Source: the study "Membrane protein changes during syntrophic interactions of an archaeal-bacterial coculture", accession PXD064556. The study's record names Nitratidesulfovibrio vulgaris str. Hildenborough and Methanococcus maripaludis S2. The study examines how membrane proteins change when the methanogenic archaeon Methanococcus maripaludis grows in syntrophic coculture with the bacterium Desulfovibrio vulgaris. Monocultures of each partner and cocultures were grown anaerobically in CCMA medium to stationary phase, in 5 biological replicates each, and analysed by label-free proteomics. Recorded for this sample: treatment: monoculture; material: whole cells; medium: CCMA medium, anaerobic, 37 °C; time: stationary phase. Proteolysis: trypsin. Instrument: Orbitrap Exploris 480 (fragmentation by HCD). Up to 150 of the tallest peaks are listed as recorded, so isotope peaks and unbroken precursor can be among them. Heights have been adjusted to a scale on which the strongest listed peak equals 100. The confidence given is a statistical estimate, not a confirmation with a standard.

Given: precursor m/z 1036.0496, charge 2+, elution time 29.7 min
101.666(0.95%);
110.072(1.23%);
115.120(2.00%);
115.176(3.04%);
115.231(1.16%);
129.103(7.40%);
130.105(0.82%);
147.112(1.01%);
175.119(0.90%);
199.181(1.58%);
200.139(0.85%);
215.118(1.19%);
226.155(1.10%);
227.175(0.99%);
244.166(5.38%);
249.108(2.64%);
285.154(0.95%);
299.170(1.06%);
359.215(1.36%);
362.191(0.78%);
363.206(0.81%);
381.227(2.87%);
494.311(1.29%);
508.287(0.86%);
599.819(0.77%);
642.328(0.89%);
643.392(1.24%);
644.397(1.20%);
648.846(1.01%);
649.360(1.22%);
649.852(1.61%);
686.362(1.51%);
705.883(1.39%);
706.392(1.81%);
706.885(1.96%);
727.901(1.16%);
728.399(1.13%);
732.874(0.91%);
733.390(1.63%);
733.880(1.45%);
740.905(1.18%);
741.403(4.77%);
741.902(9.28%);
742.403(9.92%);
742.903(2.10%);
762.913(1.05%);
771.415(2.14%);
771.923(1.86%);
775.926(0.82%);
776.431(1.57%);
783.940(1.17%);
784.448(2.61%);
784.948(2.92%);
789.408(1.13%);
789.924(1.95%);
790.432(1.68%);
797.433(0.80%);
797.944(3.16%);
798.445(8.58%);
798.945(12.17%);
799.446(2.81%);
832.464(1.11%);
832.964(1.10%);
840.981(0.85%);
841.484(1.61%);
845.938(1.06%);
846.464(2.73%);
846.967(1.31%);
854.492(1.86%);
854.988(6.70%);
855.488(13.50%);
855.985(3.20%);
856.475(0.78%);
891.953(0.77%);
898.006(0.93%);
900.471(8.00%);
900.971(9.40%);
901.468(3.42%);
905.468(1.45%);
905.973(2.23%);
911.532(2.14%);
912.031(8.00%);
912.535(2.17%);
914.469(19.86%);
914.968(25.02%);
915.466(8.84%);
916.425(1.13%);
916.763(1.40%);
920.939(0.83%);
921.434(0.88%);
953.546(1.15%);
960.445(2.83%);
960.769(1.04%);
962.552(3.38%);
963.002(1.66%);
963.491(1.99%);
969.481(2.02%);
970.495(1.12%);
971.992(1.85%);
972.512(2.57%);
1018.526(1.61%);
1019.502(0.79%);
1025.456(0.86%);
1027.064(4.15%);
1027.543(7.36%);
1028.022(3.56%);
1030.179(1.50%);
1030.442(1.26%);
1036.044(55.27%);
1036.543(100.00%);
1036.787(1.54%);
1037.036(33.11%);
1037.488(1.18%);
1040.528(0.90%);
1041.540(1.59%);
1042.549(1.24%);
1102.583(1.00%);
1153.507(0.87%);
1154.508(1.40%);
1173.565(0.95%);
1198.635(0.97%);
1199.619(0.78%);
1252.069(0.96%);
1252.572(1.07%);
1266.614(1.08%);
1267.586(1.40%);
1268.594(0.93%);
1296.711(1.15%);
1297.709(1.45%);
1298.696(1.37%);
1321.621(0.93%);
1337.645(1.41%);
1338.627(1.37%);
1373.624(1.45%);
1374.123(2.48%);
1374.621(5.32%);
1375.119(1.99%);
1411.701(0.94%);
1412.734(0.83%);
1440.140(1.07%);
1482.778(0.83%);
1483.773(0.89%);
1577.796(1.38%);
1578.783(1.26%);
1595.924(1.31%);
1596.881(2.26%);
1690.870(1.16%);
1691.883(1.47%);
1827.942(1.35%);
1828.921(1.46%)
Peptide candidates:
* MLGIDRGPEGFFKELHPK - 0.90
Modifications: none
Matched intensity: 53%
Backbone bonds with an ion: 8 of 17
Protein match: H(2)/formate:CoB-CoM heterodisulfide,ferredoxin reductase subunit A (hdrA, Q6LWL2)
Protein positions: 507-524
Species: Methanococcus maripaludis
Precursor neutral mass: 2070.085 Da
Order taken from the database: M1-D5, G7-E9, G10-F11, F12-E14
Peak identities:
y1 147.112
y2 244.166
y3 381.227
y4 494.311
y9 1102.583
y13^2+ 771.415
b6 686.362
b9 969.481
b11 1173.565
b14 1577.796
b14^2+ 789.408
b15 1690.870
b15^2+ 845.938
b16 1827.942
b16^2+ 914.469
b17^2+ 963.002
y1-18 129.103
y2-18 226.155
y13-17^2+ 762.913
b16-18^2+ 905.468
b16-17^2+ 905.973
precursor-17^2+ 1027.543
precursor^2+ 1036.044
imm(H) 110.072
y1-18 isotope 130.105
y13^2+ isotope 771.923
b16^2+ isotope 914.968
b16^2+ 2nd isotope 915.466
precursor^2+ isotope 1036.543
precursor^2+ 2nd isotope 1037.036
b15 isotope 1691.883